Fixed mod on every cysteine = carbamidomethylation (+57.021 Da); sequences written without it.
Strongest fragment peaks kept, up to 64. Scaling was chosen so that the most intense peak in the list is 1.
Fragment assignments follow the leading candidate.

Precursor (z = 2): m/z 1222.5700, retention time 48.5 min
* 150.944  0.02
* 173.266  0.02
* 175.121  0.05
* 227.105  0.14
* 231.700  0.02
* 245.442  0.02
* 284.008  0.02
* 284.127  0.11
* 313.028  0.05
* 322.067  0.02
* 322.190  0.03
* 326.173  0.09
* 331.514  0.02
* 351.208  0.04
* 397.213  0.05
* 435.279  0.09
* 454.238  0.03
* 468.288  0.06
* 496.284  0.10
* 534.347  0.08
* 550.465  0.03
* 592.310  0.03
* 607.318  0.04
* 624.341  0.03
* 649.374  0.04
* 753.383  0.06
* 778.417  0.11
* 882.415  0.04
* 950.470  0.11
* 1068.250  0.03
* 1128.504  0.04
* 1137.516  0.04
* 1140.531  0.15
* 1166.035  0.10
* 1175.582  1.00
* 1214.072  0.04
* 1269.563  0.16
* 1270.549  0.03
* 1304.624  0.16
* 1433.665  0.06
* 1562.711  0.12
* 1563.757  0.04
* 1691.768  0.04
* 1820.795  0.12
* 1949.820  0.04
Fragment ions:
* 175.121 = y(1) +R
* 322.190 = y(2) +F
* 435.279 = y(3) +L
* 534.347 = y(4) +V
* 649.374 = y(5) +D
* 778.417 = y(6) +E
* 950.470 = y(8) +GD
* 1175.582 = y(10) +PQ
* 1304.624 = y(11) +E
* 1433.665 = y(12) +E
* 1562.711 = y(13) +E
* 1691.768 = y(14) +E
* 1820.795 = y(15) +E
* 1137.516 = y(19)²⁺
* 1166.035 = y(20)²⁺ +G
* 397.213 = b(4)
* 496.284 = b(5) +V
* 624.341 = b(6) +Q
* 753.383 = b(7) +E
* 1140.531 = b(10) +EEE
* 1269.563 = b(11) +E
* 1128.504 = y(19)-H2O²⁺
* 607.318 = b(6)-NH3
* 468.288 = a(5)
* 1214.072 = prec-NH3²⁺
* 227.105 = internal PE
* 284.127 = internal GPE
* 326.173 = internal PEV
* 454.238 = internal PEVQ
First choice: LGPEVQEEEEEPQGDEDVLFR
Confidence: high
Modified residues: none
Theoretical neutral mass: 2443.1027 Da
Protein: Mucosal addressin cell adhesion molecule 1 (MADCAM1, Q13477)
Location: 164-184
Protein's organism: Homo sapiens
Neutral mass: 2443.125 Da
Order taken from the database: P3-E4, P12-Q13, G14-D15

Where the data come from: In terms of species, the sample is from Homo sapiens. Ions fragmented via HCD.